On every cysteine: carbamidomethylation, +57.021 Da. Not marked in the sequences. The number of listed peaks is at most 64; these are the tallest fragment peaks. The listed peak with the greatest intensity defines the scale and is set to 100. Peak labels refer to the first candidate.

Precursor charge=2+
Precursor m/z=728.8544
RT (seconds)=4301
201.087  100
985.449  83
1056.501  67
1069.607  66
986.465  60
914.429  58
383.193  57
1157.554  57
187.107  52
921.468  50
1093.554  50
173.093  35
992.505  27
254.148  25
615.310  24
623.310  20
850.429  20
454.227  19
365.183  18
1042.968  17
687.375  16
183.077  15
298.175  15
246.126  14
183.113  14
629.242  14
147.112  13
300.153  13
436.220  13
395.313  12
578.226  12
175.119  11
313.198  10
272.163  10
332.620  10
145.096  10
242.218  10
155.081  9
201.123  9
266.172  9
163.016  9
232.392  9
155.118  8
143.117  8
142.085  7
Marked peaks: 147.112 y1; 173.093 a2; 183.077 b2-H2O; 183.113 internal VT-H2O; 201.087 b2; 201.123 internal VT; 272.163 a3; 300.153 b3; 383.193 b4-H2O; 454.227 b5-H2O; 623.310 y5; 850.429 y7-CH4SO; 914.429 y7; 921.468 y8-CH4SO; 985.449 y8; 992.505 y9-CH4SO; 1056.501 y9; 1093.554 y10-CH4SO; 1157.554 y10
Best candidate: EAVTAAYQSM(+15.99)LEK, probability 99%
Elemental formula: C62H101N15O23S
Monoisotopic mass: 1455.6915 Da
Precursor mass error: +1.9 ppm
Share of listed intensity explained: 60%
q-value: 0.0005
Species: Bdellovibrio bacteriovorus
Order taken from the database: E1-A2, Y7-Q8, S9-E12

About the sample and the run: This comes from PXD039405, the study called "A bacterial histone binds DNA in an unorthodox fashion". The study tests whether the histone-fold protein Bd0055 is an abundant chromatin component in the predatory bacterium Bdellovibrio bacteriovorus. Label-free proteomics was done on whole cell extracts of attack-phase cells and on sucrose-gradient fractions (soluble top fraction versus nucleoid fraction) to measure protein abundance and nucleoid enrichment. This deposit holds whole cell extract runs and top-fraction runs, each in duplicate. Conditions of this sample: organism: Bdellovibrio bacteriovorus; material: cells; extract: whole cell extract; method: Q Exactive, HCD, 120 min gradient. Enzymatic digestion was performed using trypsin. Fragmentation method: HCD.